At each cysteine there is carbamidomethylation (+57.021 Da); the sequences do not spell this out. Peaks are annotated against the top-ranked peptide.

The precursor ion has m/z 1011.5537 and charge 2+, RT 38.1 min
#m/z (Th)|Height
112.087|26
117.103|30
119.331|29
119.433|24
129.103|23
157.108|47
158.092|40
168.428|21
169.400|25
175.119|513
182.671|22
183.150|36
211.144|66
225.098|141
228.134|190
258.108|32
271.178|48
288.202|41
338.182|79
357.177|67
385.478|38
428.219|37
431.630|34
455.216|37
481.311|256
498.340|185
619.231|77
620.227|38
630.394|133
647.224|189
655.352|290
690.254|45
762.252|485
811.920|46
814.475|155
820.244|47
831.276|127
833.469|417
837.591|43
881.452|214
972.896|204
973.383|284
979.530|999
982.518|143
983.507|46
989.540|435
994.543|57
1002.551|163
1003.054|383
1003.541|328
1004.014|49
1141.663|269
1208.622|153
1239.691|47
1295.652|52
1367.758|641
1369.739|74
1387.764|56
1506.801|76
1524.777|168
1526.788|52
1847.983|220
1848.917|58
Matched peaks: y(1) +R (175.119), y(2) +L (288.202), y(4) +PL (498.340), y(7) +SQT (814.475), y(10) +EVV (1141.663), y(12) +PE (1367.758), y(15)^2 +AAR (833.469), b(2) +VQ (228.134), b(3) +E (357.177), b(4) +A (428.219), b(6) +AR (655.352), b(8) +PE (881.452), b(11) +EVV (1208.622), b(12) +S (1295.652), b(14) +QT (1524.777), b(17) +PLL (1847.983), y(1)-H2O (157.108), y(1)-NH3 (158.092), y(2)-NH3 (271.178), y(4)-NH3 (481.311), y(13)-NH3 (1506.801), p-H2O^2 (1002.551), p-NH3^2 (1003.054), int(PL-CO) (183.150), int(PL) (211.144), int(QE) (258.108), int(PEEV) (455.216), imm. R-NH3 (112.087)
Proposed sequence: VQEAARPEEVVSQTPLLR
Confidence: confident, 99%
Theoretical neutral mass: 2021.0906 Da
Bond coverage: 10 of 17
Source protein: PHD and RING finger domain-containing protein 1 (PHRF1, Q9P1Y6)

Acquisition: The analysed material came from Homo sapiens. The proteins were cleaved with trypsin. Fragmentation technique: HCD.